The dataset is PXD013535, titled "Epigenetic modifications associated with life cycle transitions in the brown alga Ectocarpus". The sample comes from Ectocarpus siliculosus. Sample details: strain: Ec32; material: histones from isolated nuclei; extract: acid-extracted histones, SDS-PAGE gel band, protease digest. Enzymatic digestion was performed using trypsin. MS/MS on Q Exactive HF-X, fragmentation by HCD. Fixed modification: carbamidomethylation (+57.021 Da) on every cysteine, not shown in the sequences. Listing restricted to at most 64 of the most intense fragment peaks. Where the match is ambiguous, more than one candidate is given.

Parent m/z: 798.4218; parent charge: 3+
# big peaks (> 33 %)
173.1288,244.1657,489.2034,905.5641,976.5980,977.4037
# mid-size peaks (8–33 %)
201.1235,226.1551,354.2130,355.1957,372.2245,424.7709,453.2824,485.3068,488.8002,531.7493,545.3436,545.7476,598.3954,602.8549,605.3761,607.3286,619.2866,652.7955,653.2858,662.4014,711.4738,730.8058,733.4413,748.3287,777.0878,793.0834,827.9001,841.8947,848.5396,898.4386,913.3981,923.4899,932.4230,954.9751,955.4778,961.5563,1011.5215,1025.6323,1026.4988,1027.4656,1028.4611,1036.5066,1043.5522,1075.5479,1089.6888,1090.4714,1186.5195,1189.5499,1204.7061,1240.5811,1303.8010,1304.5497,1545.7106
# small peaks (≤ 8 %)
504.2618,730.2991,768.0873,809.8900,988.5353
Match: M[Oxidation]RSLDENDLVDIAGHILLQPK (high, 99%)
PTMs: oxidation on M1; Elemental formula: C103H173N29O34S; Theoretical neutral mass: 2392.2420 Da; Share of listed intensity explained: 74%; Cleavages seen: 15 of 20; Species: Ectocarpus siliculosus; Neutral mass: 2392.244 Da
Ions assigned: SL-CO internal = 173.1288, SL internal = 201.1235, y2-H2O = 226.1551, y2 = 244.1657, y3-H2O = 354.2130, y3-NH3 = 355.1957, y3 = 372.2245, y7²⁺ = 424.7709, y8²⁺ = 453.2824, y4 = 485.3068, y9²⁺ = 488.8002, b8²⁺ = 489.2034, b4 = 504.2618, y10²⁺ = 545.3436, b9²⁺ = 545.7476, y5 = 598.3954, y11²⁺ = 602.8549, b5 = 619.2866, b11²⁺ = 652.7955, y6 = 711.4738, b6 = 748.3287, p-CH4SO³⁺ = 777.0878, b15²⁺ = 841.8947, y7 = 848.5396, b16²⁺ = 898.4386, y8 = 905.5641, b8-CH4SO = 913.3981, b17²⁺ = 954.9751, b17²⁺ isotope = 955.4778, y9 = 976.5980, b8 = 977.4037, b18²⁺ = 1011.5215, b19²⁺ = 1075.5479, y10 = 1089.6888, b9 = 1090.4714, b10 = 1189.5499, y11 = 1204.7061, b11-CH4SO = 1240.5811, b14 = 1545.7106